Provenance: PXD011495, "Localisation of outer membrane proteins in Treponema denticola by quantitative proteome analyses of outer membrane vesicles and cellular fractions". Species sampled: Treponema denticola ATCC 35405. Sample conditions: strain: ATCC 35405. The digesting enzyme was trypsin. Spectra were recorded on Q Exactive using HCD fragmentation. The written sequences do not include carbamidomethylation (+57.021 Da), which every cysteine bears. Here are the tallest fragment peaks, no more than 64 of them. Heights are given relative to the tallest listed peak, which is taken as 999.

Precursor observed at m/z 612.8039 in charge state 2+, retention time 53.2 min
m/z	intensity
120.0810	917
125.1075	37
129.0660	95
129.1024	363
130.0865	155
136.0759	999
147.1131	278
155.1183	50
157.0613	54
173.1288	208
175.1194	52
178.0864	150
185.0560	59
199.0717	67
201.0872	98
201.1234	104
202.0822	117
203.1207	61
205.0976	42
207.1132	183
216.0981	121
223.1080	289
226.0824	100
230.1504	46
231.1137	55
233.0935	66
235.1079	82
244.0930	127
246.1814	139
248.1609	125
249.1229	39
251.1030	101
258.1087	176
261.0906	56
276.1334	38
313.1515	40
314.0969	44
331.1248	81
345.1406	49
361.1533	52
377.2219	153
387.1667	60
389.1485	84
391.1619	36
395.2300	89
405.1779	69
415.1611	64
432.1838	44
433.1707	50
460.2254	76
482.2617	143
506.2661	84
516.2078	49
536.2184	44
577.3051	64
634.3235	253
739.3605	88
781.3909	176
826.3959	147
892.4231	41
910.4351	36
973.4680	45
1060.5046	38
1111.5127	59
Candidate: LSNEFGAEMVK
Conf.: high, 99%
Runners-up: none
Calculated monoisotopic mass: 1223.5856 Da
Cleavages seen: 10 of 10
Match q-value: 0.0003
Source protein: Oligoendopeptidase F, putative (TDE_2738, Q73J38)
Location: 99-109
Observed mass: 1223.593 Da
Fragment ions:
m/z 120.08: Imm-F
m/z 129.10: y1-H2O
m/z 147.11: y1
m/z 634.32: y6
m/z 173.13: a2
m/z 781.39: y7
m/z 258.11: internal-GAE
m/z 130.09: y1-NH3
m/z 377.22: y3
m/z 246.18: y2
m/z 201.12: b2
m/z 506.27: y4
m/z 389.15: internal-GAEM
m/z 331.12: internal-SNE
m/z 405.18: internal-EFGA
m/z 577.31: y5
m/z 1111.51: y10
m/z 892.42: y8-H2O
m/z 276.13: internal-FGA
m/z 910.44: y8
m/z 391.16: internal-NEF
Probably mixed in: YSFSGAESFTK/2 at m/z 612.28, with y2 248.16, b2 251.10, y3 395.23, y4 482.26, y7 739.36, y8 826.40, y9 973.47